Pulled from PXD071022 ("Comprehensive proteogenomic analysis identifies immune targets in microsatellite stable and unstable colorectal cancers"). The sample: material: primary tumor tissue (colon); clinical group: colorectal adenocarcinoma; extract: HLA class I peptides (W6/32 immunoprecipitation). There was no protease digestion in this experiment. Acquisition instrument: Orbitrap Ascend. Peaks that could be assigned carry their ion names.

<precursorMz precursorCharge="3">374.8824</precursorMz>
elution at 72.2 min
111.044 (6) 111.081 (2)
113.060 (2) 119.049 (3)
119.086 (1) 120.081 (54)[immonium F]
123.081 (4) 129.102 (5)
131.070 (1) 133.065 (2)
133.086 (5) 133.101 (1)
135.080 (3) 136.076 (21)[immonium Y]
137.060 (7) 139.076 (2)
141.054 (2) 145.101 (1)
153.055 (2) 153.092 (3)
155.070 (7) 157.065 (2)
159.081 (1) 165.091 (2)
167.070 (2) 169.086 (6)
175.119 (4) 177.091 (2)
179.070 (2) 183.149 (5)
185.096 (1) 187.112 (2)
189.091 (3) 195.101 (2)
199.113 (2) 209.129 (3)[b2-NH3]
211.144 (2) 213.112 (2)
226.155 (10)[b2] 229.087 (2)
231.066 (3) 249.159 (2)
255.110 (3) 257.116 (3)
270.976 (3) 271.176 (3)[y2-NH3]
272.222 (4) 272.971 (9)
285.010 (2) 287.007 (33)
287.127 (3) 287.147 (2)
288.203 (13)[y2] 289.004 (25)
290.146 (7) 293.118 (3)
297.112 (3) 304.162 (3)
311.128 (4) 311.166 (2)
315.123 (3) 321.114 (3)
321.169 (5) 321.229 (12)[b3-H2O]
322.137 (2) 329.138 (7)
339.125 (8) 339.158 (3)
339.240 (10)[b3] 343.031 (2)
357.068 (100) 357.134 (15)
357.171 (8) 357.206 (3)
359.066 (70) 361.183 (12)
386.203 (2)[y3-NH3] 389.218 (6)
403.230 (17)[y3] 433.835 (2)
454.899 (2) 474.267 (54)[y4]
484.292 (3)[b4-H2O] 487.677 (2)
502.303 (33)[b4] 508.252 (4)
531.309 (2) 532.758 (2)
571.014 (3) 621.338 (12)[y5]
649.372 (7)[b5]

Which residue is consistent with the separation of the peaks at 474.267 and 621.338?
A gap of 147.071 fits phenylalanine (F), residue mass 147.068.

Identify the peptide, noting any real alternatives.
KPLYFADRL
Confidence: near certain, 99%